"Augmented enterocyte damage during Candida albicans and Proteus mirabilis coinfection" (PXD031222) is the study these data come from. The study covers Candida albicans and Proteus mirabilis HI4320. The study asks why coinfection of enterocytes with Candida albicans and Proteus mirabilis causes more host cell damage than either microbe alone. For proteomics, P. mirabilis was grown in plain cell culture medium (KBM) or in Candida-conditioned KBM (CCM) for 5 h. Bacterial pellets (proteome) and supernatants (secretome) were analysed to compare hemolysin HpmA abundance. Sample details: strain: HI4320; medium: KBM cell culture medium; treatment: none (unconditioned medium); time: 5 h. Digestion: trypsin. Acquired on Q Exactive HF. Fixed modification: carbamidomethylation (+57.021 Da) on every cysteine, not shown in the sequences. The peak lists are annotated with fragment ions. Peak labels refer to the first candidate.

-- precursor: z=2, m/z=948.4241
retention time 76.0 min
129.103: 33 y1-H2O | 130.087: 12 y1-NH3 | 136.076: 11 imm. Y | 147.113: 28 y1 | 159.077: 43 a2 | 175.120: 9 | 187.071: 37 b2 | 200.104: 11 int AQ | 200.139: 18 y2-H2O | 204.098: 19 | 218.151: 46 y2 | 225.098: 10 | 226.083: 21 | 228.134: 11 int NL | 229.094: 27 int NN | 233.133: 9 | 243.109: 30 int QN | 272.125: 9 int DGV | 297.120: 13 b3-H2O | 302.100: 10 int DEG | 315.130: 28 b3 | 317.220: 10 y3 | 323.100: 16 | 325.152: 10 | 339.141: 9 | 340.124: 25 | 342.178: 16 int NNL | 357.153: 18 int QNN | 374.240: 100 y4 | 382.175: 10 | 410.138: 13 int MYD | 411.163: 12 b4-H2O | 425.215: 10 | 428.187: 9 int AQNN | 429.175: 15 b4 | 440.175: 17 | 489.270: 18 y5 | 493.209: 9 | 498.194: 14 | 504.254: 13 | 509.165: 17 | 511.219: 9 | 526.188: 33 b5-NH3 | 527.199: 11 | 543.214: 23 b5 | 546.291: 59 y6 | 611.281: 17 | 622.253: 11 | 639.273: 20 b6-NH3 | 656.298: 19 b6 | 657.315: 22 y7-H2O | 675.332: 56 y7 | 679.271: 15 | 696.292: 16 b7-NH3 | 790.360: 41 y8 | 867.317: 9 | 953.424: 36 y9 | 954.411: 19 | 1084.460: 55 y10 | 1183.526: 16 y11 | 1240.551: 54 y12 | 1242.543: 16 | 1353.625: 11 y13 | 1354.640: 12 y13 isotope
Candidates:
- DAQNNLGVMYDEGDGVAK, confident
PTMs: none
Calculated monoisotopic mass: 1894.8367 Da
Matched intensity: 76%
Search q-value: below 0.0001
Neutral mass: 1894.834 Da